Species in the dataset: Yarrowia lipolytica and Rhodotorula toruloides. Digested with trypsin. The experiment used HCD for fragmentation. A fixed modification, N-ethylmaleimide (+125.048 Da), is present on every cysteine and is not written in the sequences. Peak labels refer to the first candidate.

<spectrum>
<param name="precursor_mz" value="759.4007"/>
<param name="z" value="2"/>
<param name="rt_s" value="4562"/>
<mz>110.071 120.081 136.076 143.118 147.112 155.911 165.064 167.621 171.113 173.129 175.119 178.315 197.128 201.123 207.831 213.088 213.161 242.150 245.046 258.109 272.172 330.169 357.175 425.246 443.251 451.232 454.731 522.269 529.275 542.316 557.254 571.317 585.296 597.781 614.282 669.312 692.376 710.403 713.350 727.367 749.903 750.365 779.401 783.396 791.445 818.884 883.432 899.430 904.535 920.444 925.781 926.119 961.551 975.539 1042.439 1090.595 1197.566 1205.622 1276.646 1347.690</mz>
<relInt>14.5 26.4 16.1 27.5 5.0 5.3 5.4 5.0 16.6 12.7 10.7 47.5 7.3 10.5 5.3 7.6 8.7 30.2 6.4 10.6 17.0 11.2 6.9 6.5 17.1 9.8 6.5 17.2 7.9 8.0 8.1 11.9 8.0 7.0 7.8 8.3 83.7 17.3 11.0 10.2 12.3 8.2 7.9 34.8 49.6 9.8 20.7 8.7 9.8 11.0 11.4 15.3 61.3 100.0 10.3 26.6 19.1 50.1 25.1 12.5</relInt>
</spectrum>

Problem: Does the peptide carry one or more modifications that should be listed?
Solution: No modifications to list.

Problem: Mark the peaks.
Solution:
ion	m/z
y6	692.376
y9	961.551
y11	1205.622
y7	791.445
b3	242.150
a2	143.118
y10	1090.595
immonium F	120.081
y12	1276.646
y4	522.269
b2	171.113
y13	1347.690
y1	175.119
int(AAD)	258.109
b8	727.367
y3	451.232
y8	904.535
int(LV)	213.161
b6	557.254
b7	614.282

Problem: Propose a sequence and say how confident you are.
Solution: GIAADEGLVGIAFER
Chance of being right: 0.99

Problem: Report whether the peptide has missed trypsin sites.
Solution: Missed cleavages: none.

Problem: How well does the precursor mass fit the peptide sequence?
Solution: Calc. m/z 759.4016, error -1.1 ppm.

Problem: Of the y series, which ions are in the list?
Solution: y1, y3, y4, y6, y7, y8, y9, y10, y11, y12 and y13.